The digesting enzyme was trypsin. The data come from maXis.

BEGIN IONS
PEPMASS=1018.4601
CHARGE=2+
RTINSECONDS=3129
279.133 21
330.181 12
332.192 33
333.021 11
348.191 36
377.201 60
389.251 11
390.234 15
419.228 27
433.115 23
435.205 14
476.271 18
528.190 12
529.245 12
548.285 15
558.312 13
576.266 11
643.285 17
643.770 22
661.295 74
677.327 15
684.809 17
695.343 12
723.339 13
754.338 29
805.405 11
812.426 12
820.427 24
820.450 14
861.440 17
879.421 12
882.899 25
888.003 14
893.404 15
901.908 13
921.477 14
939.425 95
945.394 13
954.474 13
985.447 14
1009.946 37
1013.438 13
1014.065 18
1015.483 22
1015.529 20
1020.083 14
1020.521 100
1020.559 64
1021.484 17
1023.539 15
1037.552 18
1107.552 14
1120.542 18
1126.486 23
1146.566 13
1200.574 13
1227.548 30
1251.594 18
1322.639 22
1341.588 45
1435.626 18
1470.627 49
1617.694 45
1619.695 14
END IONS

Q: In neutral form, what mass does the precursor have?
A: A neutral mass of 2034.906 Da follows from (m/z − 1.00728) × 2.

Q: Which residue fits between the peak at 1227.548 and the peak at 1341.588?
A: Gap: 114.040 | Match: asparagine (N) | Residue mass: 114.043

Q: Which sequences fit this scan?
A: FSLAFENTNEEDYVTEK (prob. 0.99)

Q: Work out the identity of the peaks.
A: 377.201: y3 | 1470.627: y12 | 1617.694: y13 | 1341.588: y11 | 1009.946: prec-NH3 2+ | 348.191: b3 | 1227.548: y10 | 419.228: b4 | 1126.486: y9 | 476.271: y4 | 677.327: b6-H2O | 893.404: b8-NH3 | 548.285: b5-H2O | 695.343: b6 | 330.181: b3-H2O

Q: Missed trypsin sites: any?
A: It has none.

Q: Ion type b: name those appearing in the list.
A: b3, b4 and b6.

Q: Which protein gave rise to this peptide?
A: Glycoprotein 3-alpha-L-fucosyltransferase A (FUT11, Q9LJK1), residues 265 to 281 (not unique: other genes encoding it, 8).

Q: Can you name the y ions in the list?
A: y3, y4, y9, y10, y11, y12 and y13.